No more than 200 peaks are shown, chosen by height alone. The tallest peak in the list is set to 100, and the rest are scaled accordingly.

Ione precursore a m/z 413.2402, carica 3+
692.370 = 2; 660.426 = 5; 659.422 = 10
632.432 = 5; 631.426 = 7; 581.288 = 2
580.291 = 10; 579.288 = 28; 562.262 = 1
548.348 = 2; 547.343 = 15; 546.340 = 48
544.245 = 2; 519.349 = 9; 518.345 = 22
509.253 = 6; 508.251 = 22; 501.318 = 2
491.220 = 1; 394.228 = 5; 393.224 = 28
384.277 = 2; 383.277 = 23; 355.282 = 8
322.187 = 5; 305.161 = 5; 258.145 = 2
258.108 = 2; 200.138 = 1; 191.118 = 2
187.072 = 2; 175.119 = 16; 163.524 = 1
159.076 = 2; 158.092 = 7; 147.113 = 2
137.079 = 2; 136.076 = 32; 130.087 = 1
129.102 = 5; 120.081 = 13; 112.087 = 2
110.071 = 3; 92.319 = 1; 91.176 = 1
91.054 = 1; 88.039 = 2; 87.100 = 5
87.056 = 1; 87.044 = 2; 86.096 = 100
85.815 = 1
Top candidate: RLLYIADAFR (almost certain)
Mods: none; Formula: C58H92N16O14; Error: +0.7 ppm; Matched intensity: 94%; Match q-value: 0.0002; Taxon: Helicobacter pylori; Order not shown by the fragments: R1-L3
Ions assigned: {"86.096": "imm(L/I)", "87.100": "imm(L/I) M+1", "88.039": "imm(D)", "112.087": "imm(R-NH3)", "120.081": "imm(F)", "136.076": "imm(Y)", "137.079": "imm(Y) M+1", "158.092": "y1-NH3", "159.076": "internal AD-CO", "175.119": "y1", "187.072": "internal AD", "258.108": "internal ADA", "305.161": "y2-NH3", "322.187": "y2", "355.282": "a3", "383.277": "b3", "384.277": "b3 M+1", "393.224": "y3", "394.228": "y3 M+1", "491.220": "y4-NH3", "508.251": "y4", "509.253": "y4 M+1", "518.345": "a4", "519.349": "a4 M+1", "546.340": "b4", "547.343": "b4 M+1", "548.348": "b4 M+2", "562.262": "y5-NH3", "579.288": "y5", "580.291": "y5 M+1", "581.288": "y5 M+2", "631.426": "a5", "632.432": "a5 M+1", "659.422": "b5", "660.426": "b5 M+1", "692.370": "y6"}

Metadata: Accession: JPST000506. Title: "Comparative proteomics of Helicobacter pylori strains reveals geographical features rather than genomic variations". Sample conditions: organism: Helicobacter pylori. Peptides were produced with trypsin as the protease.